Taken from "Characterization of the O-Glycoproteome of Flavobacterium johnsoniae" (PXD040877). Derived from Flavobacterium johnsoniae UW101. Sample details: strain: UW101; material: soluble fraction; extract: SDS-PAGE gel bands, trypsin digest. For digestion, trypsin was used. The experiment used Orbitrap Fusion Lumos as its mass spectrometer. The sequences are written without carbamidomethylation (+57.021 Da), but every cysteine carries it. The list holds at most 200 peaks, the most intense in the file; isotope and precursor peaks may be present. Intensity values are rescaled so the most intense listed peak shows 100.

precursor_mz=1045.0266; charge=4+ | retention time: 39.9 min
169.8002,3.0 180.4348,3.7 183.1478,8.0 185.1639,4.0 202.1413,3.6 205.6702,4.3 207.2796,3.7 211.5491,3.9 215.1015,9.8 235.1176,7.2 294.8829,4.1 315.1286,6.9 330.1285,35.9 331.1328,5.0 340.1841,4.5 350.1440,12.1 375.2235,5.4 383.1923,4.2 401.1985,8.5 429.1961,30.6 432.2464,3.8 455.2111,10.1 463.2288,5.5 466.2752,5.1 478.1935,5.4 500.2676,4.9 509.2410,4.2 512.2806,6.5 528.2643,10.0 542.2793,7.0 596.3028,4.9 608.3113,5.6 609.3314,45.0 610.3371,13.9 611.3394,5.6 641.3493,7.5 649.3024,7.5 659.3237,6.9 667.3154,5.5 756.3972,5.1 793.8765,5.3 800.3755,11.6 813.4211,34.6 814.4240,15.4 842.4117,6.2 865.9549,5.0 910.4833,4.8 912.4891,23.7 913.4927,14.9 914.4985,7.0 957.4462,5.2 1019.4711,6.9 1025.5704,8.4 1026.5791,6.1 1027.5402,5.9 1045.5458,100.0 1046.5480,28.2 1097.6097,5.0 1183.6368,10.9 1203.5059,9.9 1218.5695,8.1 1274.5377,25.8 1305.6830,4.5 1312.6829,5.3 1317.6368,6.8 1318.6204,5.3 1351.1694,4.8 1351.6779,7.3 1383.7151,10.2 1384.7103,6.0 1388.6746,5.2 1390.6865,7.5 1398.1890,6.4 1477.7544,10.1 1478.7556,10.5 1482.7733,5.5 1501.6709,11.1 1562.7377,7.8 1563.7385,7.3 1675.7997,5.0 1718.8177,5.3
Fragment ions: 375.2235 is y3 +DIK, 512.2806 is y4 +H, 609.3314 is y5 +P, 756.3972 is y6 +F, 813.4211 is y7 +G, 912.4891 is y8 +V, 1025.5704 is y9 +I, 1183.6368 is y11 +SA, 1312.6829 is y12 +E, 1383.7151 is y13 +A, 1482.7733 is y14 +V, 215.1015 is b2 +VD, 330.1285 is b3 +D, 429.1961 is b4 +V, 528.2643 is b5 +V, 641.3493 is b6 +I, 1305.6830 is b13, 1477.7544 is b15 +TA, 401.1985 is a4, 500.2676 is a5, 235.1176 is PH internal, 340.1841 is PIE internal, 350.1440 is PHD internal, 455.2111 is PIED internal, 463.2288 is PHDI internal, 331.1328 is b3 M+1, 610.3371 is y5 M+1, 611.3394 is y5 M+2, 814.4240 is y7 M+1, 913.4927 is y8 M+1, 914.4985 is y8 M+2, 1026.5791 is y9 M+1, 1384.7103 is y13 M+1, 1478.7556 is b15 M+1
Peptide candidates:
1. VDDVVIVSGHNLGTAPIEDAINEHQAVAESAIVGFPHDIK, probability 90%
Chemical formula: C184H290N50O61; Error: -8.5 ppm; Protein match: Acetate--CoA ligase (Fjoh_2859, A5FFY2); Protein positions: 503-542; Stretches of unproven order: V1-D2, V7-G13, T14-A15, P16-A26, S30-A31, D38-K40